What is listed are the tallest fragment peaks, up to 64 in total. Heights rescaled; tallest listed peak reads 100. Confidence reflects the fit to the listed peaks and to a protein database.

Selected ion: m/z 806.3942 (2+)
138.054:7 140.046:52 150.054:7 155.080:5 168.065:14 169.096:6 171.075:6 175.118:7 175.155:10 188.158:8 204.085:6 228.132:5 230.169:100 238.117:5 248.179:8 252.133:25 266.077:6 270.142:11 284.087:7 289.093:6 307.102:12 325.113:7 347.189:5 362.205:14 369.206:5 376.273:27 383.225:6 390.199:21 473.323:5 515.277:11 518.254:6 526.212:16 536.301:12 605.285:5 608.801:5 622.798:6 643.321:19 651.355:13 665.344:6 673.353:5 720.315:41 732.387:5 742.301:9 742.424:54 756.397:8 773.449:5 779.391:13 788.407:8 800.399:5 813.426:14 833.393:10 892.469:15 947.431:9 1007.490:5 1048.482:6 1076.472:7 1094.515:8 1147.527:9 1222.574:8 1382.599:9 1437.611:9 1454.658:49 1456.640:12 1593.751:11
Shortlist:
1) (tmt)-C(cam)QSDINEC(cam)K(tmt), almost certain, 99%
Chemical formula: C59[13C]8H112N16[15N]2O23S2
Error: -3.7 ppm
Backbone bonds with an ion: 8 of 8
Stretches of unproven order: none
Peak identities: 230.17 is whole tag | 720.32 is b(4) | 376.27 is y(1) | 390.20 is b(1) | 892.47 is y(5) | 362.21 is a(1) | 779.39 is y(4) | 536.30 is y(2) | 833.39 is b(5) | 947.43 is b(6) | 1094.52 is y(7) | 1222.57 is y(8) | 1076.47 is b(7) | 665.34 is y(3) | 518.25 is b(2) | 1048.48 is a(7) | 605.29 is b(3) | 1007.49 is y(6)

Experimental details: Organism(s): Nematostella vectensis. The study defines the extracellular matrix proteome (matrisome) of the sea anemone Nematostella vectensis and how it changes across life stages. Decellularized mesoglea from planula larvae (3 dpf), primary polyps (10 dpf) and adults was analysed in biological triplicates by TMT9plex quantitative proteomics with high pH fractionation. The enzyme used for digestion was trypsin. Data were collected on Q Exactive.